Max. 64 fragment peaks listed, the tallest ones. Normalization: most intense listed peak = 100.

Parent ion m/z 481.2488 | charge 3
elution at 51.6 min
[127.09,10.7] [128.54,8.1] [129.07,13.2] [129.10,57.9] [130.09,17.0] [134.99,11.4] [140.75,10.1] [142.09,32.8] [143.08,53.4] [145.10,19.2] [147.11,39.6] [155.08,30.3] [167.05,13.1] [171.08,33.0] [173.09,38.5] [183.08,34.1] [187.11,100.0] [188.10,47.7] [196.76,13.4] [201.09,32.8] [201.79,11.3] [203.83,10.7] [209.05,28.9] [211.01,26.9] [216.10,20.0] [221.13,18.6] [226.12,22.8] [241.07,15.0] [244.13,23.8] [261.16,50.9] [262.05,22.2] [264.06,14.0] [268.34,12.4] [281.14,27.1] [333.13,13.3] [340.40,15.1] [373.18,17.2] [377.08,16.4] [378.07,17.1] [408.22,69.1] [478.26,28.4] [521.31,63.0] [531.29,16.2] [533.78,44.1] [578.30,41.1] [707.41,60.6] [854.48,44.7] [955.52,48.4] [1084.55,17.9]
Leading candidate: NTAAETFK[+58.0055]LFNK
Conf.: 0.75
Close rivals: something else (0.25)
Identified fragments:
| m/z | ion |
|---|---|
| 129.10 | y1-H2O |
| 130.09 | y1-NH3 |
| 143.08 | int AA |
| 145.10 | int TA-CO |
| 147.11 | y1 |
| 155.08 | int TA-H2O |
| 173.09 | int TA |
| 183.08 | int AE-H2O |
| 188.10 | a2 |
| 201.09 | int AE |
| 216.10 | b2 |
| 244.13 | y2-NH3 |
| 261.16 | y2 |
| 408.22 | y3 |
| 478.26 | y7²⁺ |
| 521.31 | y4 |
| 533.78 | y8-H2O²⁺ |
| 578.30 | y9²⁺ |
| 707.41 | y5 |
| 854.48 | y6 |
| 955.52 | y7 |
| 1084.55 | y8 |

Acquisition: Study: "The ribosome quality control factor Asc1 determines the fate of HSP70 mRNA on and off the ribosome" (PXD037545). Sample source (organism): Saccharomyces cerevisiae. Protein cleavage by trypsin. The data come from Orbitrap Fusion.